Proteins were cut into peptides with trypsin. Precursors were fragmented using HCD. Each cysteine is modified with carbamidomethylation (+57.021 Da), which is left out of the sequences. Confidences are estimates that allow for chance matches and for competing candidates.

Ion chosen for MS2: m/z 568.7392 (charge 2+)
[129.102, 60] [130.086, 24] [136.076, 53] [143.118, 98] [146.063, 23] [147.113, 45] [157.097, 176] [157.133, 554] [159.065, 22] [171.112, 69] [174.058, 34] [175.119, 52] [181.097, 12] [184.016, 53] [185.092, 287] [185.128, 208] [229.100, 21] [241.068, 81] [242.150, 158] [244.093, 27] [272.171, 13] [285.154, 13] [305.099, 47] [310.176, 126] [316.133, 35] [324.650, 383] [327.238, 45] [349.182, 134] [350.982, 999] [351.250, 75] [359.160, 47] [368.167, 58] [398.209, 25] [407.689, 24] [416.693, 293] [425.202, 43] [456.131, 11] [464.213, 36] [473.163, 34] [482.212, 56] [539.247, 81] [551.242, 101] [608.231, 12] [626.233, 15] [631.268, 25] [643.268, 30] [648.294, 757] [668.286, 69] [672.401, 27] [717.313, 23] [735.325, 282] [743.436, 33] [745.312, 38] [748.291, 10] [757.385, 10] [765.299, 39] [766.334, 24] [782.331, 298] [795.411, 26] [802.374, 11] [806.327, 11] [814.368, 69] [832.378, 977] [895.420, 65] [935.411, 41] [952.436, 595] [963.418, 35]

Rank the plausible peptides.
[+42.0106]-MMPSPSDSSR
Confidence in the match: high, 99%
Other candidates: none close

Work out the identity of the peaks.
  146.063 a1
  157.097 int(PS-CO)
  174.058 b1
  175.119 y1
  185.092 int(PS)
  229.100 int(MP)
  305.099 b2
  316.133 y6-NH3++
  324.650 y6++
  349.182 y3
  359.160 y7-H2O++
  368.167 y7++
  407.689 y8-H2O++
  416.693 y8++
  464.213 y4
  482.212 y9++
  551.242 y5
  631.268 y6-NH3
  648.294 y6
  717.313 y7-H2O
  735.325 y7
  814.368 y8-H2O
  832.378 y8
  963.418 y9

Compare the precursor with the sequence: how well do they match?
By calculation the m/z is 568.7392, which means an error of 0.0 ppm.

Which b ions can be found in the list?
b1 and b2.